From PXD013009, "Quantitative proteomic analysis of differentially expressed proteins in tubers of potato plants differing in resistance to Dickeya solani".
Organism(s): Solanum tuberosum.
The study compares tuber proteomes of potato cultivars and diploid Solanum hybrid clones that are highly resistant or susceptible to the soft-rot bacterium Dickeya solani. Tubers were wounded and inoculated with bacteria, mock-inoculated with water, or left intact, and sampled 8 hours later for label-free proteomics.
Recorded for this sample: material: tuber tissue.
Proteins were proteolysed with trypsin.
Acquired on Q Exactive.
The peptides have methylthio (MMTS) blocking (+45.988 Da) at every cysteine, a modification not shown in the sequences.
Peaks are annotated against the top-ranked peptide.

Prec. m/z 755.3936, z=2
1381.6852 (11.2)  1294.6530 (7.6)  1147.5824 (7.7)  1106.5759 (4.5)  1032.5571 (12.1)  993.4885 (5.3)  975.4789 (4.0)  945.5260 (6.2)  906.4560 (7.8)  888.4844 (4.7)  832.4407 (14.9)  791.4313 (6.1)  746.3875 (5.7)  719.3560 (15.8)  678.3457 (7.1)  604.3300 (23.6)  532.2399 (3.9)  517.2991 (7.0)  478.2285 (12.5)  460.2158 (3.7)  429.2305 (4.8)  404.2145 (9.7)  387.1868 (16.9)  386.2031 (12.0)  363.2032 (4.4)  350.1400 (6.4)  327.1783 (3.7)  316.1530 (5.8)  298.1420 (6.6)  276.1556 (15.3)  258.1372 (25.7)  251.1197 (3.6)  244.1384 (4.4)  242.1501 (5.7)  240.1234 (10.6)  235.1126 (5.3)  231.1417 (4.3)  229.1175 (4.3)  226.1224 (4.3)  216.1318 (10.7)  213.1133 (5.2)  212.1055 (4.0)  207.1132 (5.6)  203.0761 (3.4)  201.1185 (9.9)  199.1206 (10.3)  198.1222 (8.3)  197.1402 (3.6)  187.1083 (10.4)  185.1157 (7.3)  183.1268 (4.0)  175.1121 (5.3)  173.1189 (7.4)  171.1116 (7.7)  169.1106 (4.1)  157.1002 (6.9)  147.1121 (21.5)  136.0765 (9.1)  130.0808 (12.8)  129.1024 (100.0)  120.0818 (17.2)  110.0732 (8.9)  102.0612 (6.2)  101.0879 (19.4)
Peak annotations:
147.1121  y1 +K
276.1556  y2 +E
404.2145  y3 +Q
517.2991  y4 +L
604.3300  y5 +S
719.3560  y6 +D
832.4407  y7 +L
945.5260  y8 +L
1032.5571  y9 +S
1147.5824  y10 +D
1294.6530  y11 +F
1381.6852  y12 +S
216.1318  b2 +KS
363.2032  b3 +F
478.2285  b4 +D
678.3457  b6 +SL
791.4313  b7 +L
906.4560  b8 +D
993.4885  b9 +S
1106.5759  b10 +L
129.1024  y1-18
386.2031  y3-18
387.1868  y3-17
198.1222  b2-18
460.2158  b4-18
975.4789  b9-18
746.3875  p-18^2+
229.1175  int. LD
242.1501  int. LQ
298.1420  int. DSL-18
316.1530  int. DSL
120.0818  imm. F
Assignment: KSFDSLLDSLQEK (confident)
Modifications: none | Formula: C66H108N16O24 | Calculated monoisotopic mass: 1508.7722 Da | Precursor error: +0.3 ppm | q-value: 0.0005 | Measured neutral mass: 1508.773 Da | Stretches of unproven order: none